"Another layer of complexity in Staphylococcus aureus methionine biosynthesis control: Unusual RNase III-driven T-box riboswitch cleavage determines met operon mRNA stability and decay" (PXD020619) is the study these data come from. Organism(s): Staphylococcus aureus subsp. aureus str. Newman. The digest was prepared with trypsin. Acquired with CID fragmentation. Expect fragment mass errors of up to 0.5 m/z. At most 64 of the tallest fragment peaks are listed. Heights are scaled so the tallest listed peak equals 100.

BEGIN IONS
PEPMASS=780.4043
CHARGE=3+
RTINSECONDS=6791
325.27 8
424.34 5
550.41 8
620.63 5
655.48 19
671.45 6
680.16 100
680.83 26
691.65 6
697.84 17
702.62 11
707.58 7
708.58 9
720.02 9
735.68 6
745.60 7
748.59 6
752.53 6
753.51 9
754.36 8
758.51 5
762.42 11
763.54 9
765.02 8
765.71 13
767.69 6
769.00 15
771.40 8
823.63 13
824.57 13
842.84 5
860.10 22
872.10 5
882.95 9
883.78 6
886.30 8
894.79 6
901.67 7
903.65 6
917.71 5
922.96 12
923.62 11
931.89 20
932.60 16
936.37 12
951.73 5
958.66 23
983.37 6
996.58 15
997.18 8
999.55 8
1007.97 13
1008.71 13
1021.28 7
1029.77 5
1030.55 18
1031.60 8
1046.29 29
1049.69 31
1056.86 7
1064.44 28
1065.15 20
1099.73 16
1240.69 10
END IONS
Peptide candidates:
#1 LQPENSTMEPIYLDNVAVIGK[Label:13C(6)15N(2)], probability 90%
PTMs: a heavy SILAC label on K21 | Theoretical neutral mass: 2338.1970 Da | Share of listed intensity explained: 31% | Backbone bonds with an ion: 10 of 20 | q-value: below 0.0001 | Organism: Staphylococcus aureus | Measured neutral mass: 2338.191 Da | Residues whose order the peaks leave open: L1-Q2, P3-M8, P10-I11, N15-V16, I19-K21
Assigned peaks:
y3+ 325.27
y4+ 424.34
y10++ 550.41
y12++ 655.48
b12++ 702.62
y7+ 708.58
y13++ 720.02
b7-H2O+ 752.53
b7-NH3+ 753.51
y8+ 823.63
b8+ 901.67
b16++ 922.96
y17++ or y9+ 936.37
b17++ 958.66
b18++ 1007.97
b9+ 1030.55
b9+ isotope 1031.60
y19++ 1049.69
y10+ 1099.73
b11+ 1240.69